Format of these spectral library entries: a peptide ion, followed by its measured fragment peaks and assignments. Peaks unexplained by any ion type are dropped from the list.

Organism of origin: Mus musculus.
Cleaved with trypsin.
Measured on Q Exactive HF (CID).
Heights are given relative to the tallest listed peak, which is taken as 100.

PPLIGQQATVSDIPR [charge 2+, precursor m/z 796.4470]
385.2550 4 y_3
393.2863 1 a_4
421.2816 2 b_4
587.3219 1 y_5
686.3782 1 y_6
858.4653 3 y_8
986.5301 3 y_9
1171.6094 2 y_11
1172.6135 2 y_11 13C
1397.7748 1 y_13
1494.8275 5 y_14
1591.8817 100 p
Assignment confidence: near certain, 99%

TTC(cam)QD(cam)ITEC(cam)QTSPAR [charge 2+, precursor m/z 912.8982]
343.2049 45 y_3
345.1237 18 b_3-H2O
430.2391 13 y_4
461.1453 19 C(cam)QD(cam) internal
491.1910 44 b_4
531.2847 31 y_5
645.2233 18 b_5-H2O
659.3494 22 y_6
663.2401 48 b_5
731.8354 32 y_12^2+
758.3104 16 b_6-H2O
776.3200 24 b_6
819.3724 62 y_7
853.3762 19 y_14-H2O^2+
860.3589 18 b_7-NH3
948.4095 30 y_8
1006.4332 12 b_8
1049.4601 100 y_9
1334.5883 12 y_11
1622.6908 68 y_13
Assignment confidence: very likely, 90%